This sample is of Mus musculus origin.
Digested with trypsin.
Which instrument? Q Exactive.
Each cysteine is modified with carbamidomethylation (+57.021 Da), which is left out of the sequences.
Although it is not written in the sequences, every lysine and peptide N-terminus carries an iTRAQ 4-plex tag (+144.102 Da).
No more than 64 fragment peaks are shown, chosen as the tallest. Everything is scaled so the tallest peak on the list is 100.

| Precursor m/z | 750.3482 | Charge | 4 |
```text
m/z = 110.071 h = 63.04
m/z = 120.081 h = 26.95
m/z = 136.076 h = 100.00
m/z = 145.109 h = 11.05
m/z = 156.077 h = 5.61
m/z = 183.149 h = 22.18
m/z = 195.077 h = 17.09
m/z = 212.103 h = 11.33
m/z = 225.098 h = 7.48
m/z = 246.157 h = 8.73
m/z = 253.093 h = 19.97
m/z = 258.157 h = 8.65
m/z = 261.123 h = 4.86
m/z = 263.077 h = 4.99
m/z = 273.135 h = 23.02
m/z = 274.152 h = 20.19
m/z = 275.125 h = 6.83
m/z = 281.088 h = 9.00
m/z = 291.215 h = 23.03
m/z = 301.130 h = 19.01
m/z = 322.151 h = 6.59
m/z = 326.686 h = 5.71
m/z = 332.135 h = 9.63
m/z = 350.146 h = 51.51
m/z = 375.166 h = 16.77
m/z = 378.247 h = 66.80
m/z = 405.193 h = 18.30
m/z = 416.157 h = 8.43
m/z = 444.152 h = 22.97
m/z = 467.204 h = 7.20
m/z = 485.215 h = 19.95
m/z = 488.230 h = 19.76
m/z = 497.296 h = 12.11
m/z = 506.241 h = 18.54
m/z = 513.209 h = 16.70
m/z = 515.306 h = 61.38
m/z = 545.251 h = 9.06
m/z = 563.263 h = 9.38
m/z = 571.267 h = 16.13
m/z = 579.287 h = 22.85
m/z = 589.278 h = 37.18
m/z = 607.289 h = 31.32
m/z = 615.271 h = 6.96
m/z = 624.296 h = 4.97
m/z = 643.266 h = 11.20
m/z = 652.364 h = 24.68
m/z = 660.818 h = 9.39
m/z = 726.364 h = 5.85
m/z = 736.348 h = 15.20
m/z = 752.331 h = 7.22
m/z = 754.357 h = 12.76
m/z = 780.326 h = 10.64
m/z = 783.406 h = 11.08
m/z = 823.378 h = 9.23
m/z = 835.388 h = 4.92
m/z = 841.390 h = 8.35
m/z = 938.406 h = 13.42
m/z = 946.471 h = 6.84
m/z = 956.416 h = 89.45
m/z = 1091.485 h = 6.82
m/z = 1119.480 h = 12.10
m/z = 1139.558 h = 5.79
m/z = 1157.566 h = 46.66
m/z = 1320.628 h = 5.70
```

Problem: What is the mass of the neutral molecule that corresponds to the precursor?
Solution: 2997.364 Da; that is (m/z − 1.00728) times 4.

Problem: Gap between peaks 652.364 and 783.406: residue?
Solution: Between the peaks lies a gap of 131.042, matching methionine (M), for which the residue mass is 131.040.

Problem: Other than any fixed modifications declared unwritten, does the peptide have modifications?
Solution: None to report.

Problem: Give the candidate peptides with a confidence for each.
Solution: EMTTFSDYPIPDHYPNYMHHSK (0.99)

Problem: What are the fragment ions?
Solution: imm(H) = 110.071, imm(F) = 120.081, imm(Y) = 136.076, intact tag = 145.109, int PN = 212.103, int HS = 225.098, a1 = 246.157, int DH = 253.093, y3^2 = 258.157, int YP = 261.123, int HY-CO = 273.135, b1 = 274.152, int HH = 275.125, y1 = 291.215, int HY = 301.130, y4^2 = 326.686, int PDH = 350.146, int YPN = 375.166, y2 = 378.247, b2 = 405.193, int DHY = 416.157, b3-H2O = 488.230, y3-H2O = 497.296, b3 = 506.241, int PDHY = 513.209, y3 = 515.306, y8^2 = 579.287, b4-H2O = 589.278, b4 = 607.289, int PNYMH = 643.266, y4 = 652.364, y9^2 = 660.818, a5 = 726.364, b5-H2O = 736.348, b5 = 754.357, int PNYMHH = 780.326, y5 = 783.406, b6-H2O = 823.378, y12^2 = 835.388, b6 = 841.390, b7-H2O = 938.406, y6 = 946.471, b7 = 956.416, a8 = 1091.485, b8 = 1119.480, y8-H2O = 1139.558, y8 = 1157.566, y9 = 1320.628